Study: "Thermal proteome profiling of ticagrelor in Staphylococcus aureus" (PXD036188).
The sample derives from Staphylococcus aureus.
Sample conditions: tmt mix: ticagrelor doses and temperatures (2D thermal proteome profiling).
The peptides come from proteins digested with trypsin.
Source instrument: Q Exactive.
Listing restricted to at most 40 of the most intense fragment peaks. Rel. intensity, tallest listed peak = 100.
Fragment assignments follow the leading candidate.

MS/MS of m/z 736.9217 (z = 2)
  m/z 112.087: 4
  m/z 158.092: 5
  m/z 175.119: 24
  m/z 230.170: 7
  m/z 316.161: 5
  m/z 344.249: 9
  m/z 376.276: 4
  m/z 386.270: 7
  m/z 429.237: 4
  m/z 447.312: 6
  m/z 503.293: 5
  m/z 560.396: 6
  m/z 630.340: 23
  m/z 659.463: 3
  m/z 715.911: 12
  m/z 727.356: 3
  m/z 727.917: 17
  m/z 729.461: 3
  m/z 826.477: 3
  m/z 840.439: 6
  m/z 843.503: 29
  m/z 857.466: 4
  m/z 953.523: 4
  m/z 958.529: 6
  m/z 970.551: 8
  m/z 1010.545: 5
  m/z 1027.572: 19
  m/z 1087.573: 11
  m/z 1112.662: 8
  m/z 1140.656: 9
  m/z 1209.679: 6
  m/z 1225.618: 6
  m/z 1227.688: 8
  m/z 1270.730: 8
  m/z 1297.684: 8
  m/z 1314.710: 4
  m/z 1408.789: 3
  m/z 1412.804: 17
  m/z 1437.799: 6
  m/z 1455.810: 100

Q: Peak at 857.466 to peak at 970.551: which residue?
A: Taking the difference yields 113.085, in agreement with leucine or isoleucine (L/I), residue mass 113.084.

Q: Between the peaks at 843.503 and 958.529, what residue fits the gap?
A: That is a gap of 115.026, so it matches aspartate (D) (residue mass 115.027).

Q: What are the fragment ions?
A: 112.087: immonium R-NH3, 158.092: y1-NH3, 175.119: y1, 230.170: tag ion, 316.161: y3-NH3, 386.270: b1, 429.237: b5^2, 503.293: y5, 630.340: b3, 727.356: b4-NH3, 727.917: prec-H2O^2, 729.461: y7, 826.477: y8-NH3, 840.439: b5-NH3, 843.503: y8, 857.466: b5, 953.523: b6-NH3, 958.529: y9, 970.551: b6, 1010.545: b7-NH3, 1027.572: b7, 1087.573: y10, 1112.662: a8, 1140.656: b8, 1209.679: b9-H2O, 1227.688: b9

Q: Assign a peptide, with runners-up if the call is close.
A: (tmt)-REDNLIGISAR, confident, 99%

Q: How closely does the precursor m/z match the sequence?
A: Theory gives m/z 736.9228; the error is then -1.4 ppm.

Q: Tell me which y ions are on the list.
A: y1, y5, y7, y8, y9 and y10.

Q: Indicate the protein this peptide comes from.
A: Cyclic-di-AMP phosphodiesterase (cdnD, A0A0U1MUE2), residues 598 to 608; the same sequence is also encoded elsewhere (other genes: 6).